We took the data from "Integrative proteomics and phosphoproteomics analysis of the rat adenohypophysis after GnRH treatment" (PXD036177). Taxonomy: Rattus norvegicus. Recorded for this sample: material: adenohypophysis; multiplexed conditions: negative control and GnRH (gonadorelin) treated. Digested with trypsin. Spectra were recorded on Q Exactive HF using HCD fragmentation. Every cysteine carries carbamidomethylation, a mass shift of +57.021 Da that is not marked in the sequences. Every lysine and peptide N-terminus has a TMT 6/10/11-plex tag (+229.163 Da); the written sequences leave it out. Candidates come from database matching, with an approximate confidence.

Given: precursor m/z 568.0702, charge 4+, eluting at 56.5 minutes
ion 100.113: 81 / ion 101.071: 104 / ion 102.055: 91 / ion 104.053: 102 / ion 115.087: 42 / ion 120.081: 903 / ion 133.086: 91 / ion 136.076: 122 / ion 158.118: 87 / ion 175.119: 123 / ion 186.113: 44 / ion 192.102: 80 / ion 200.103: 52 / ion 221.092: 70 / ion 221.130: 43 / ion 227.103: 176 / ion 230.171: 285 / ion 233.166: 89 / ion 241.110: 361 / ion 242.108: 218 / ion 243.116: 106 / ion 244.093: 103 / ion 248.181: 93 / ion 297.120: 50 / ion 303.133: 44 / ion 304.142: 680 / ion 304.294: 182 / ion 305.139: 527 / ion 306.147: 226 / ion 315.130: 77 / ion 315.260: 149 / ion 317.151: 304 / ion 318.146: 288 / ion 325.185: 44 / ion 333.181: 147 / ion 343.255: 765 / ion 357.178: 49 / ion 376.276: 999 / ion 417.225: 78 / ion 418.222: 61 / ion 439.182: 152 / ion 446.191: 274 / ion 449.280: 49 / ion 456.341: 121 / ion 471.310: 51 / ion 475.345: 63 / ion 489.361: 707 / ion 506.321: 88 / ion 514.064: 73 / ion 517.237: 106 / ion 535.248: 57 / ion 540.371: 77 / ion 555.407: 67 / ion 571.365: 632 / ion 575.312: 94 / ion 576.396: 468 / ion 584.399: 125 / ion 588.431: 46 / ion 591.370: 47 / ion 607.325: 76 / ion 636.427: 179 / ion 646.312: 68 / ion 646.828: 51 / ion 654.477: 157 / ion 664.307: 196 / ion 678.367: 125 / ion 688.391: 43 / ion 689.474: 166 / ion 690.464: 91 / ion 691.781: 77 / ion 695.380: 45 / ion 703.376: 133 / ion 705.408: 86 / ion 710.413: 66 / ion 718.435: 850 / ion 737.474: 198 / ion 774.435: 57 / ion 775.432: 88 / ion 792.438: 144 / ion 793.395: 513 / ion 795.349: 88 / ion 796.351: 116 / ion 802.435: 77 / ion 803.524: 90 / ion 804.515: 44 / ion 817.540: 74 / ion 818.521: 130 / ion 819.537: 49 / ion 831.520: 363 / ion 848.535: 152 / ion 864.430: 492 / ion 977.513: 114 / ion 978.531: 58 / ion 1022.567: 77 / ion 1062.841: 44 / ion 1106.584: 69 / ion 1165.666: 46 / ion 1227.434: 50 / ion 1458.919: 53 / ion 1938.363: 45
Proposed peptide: LYGDDALENALQTFIK
Certainty: 0.99
Theoretical neutral mass: 2268.2407 Da
Error: +4.8 ppm
Protein match: Exportin 7 (Xpo7, F1LQM9)
Species: Rattus norvegicus
Measured neutral mass: 2268.252 Da
Peak identities: 101.07 imm(Q); 102.06 imm(E); 120.08 imm(F); 136.08 imm(Y); 230.17 whole tag; 297.12 ENA-H2O internal; 315.13 ENA internal; 315.26 a1; 343.26 b1; 357.18 LEN internal; 376.28 y1; 489.36 y2; 506.32 b2; 636.43 y3; 678.37 b4; 737.47 y4; 793.40 b5; 864.43 b6; 977.51 b7